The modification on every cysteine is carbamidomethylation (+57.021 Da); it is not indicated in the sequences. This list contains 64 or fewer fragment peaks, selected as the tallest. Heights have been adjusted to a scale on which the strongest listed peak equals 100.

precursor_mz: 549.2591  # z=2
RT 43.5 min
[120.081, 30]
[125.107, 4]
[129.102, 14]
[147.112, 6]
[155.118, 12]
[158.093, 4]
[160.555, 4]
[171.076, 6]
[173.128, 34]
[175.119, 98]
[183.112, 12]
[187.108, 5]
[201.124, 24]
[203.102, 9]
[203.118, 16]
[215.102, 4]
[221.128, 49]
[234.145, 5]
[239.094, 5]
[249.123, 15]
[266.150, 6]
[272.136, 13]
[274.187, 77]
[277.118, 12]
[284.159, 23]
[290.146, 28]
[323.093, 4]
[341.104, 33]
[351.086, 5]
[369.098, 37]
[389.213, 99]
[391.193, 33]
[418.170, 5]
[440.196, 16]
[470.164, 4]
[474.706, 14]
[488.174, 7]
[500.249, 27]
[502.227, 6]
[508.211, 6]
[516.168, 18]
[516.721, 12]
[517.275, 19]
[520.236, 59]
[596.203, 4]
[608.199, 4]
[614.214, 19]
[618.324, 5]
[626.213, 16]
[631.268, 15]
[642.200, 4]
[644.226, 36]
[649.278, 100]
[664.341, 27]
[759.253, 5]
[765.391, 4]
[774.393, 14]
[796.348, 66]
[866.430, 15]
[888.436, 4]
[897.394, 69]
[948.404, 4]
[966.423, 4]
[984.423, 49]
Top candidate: LSTFEETN(deam)R
Conf.: 0.99
Elemental formula: C46H72N12O19
Share of listed intensity explained: 55%
Backbone bonds with an ion: 8 of 8
From protein: Outer dense fiber protein 2 (ODF2, Q5BJF6)
Protein's organism: Homo sapiens
Order not fixed by the main ion series: none
Assignments: 175.119 -> y1, 290.146 -> y2, 391.193 -> y3, 520.236 -> y4, 649.278 -> y5, 796.348 -> y6, 897.394 -> y7, 984.423 -> y8, 201.124 -> b2, 158.093 -> y1-NH3, 272.136 -> y2-H2O, 502.227 -> y4-H2O, 631.268 -> y5-H2O, 440.196 -> y7-H2O(2+), 966.423 -> y8-H2O, 183.112 -> b2-H2O, 284.159 -> b3-H2O, 173.128 -> a2, 221.128 -> int TF-CO, 249.123 -> int TF, 277.118 -> int FE, 120.081 -> imm F

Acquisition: The biological material was derived from Homo sapiens. Sample details: material: ejaculated spermatozoa. Proteolysis: trypsin. Fragmentation was carried out by HCD.